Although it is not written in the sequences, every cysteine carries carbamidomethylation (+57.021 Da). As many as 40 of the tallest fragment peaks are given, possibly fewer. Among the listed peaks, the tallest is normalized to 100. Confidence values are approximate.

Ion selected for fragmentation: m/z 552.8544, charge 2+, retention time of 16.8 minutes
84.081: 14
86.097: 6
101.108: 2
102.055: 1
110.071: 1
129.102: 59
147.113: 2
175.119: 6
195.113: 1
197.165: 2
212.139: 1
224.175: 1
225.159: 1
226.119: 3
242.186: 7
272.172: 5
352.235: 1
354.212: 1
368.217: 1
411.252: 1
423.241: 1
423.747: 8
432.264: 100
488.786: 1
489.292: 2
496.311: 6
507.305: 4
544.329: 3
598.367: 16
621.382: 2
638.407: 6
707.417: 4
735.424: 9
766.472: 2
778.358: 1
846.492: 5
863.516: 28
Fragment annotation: y(1) +R 175.119, y(2) +P 272.172, y(5) +PIR 638.407, y(7) +GA 766.472, y(8) +P 863.516, y(8) 2+ 432.264, y(9) 2+ +K 496.311, b(2) +LK 242.186, y(5)-NH3 621.382, y(8)-NH3 846.492, y(8)-NH3 2+ 423.747, b(2)-H2O 224.175, b(2)-NH3 225.159, int. PGA 226.119, int. KPGA 354.212, imm K-NH3 84.081, imm L/I 86.097, imm K 101.108
Sequences that fit:
- LKPGAPIRPR, 0.99
Chemical formula: C50H89N17O11 | Theoretical neutral mass: 1103.6927 Da | Error: +1.4 ppm | Cleavages seen: 6 of 9 | Precursor neutral mass: 1103.694 Da | Order not shown by the fragments: G4-A5, P6-R8

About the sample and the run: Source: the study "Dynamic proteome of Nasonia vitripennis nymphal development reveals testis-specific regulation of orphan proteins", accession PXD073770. The specimen is from Nasonia vitripennis. Proteomic profiling of heads, legs and testes of Nasonia vitripennis males across four successive pupal stages (white, red-eyed white, bicolor, black nymph), with a focus on testis differentiation. Each tissue and stage was sampled as three independent pools of 64 wasps. Proteins were subjected to digestion with trypsin. Data were collected on Q Exactive HF.